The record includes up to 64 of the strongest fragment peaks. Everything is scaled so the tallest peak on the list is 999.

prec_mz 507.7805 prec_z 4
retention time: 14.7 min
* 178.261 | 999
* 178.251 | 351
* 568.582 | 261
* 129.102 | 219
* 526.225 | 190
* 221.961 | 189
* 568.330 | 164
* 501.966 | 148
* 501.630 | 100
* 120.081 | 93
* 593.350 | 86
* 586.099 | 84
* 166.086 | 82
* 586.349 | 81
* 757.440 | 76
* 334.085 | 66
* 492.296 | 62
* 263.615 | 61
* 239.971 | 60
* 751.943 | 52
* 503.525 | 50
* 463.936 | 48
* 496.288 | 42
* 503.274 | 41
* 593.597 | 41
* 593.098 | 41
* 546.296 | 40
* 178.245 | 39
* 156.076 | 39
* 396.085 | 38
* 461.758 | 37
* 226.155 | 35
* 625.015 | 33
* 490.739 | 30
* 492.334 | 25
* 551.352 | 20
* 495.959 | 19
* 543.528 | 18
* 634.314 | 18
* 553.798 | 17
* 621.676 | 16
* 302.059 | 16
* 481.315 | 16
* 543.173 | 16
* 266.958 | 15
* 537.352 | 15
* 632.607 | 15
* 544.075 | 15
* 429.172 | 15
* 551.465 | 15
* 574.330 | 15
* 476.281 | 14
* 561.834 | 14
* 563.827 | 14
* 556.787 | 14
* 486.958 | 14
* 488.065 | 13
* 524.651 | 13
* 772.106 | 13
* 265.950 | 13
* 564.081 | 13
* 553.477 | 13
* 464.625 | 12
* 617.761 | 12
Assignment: SRSSKTFKPKKNIPEGSH
Confidence: strong
Molecular formula: C88H146N28O27
Calculated monoisotopic mass: 2027.0912 Da
Precursor error: +0.8 ppm
Bonds covered: 7 of 17
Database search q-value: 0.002
Observed mass: 2027.093 Da
What each peak is: y1+ (156.076); y4+ (429.172); y5+ (526.225); y5++ (263.615); y10++ (553.798); b5+ (546.296); b8++ (461.758); b10++ (574.330); b12+++ (463.936); b13++ (751.943); b13+++ (501.630); b17+++ (625.015); precursor-H2O++++ (503.274); precursor-NH3++++ (503.525); F immonium (120.081); b13+++ M+1 (501.966)

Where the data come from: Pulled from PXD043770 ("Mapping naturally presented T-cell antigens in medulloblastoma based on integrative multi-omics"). Organism(s): Homo sapiens. Sample conditions: material: brain tumor tissue; clinical group: medulloblastoma; extract: HLA class II immunoprecipitation (Tü39 and L243). No enzymatic digestion preceded the measurement of these peptides. MS instrument: Orbitrap Fusion Lumos | fragmentation: HCD.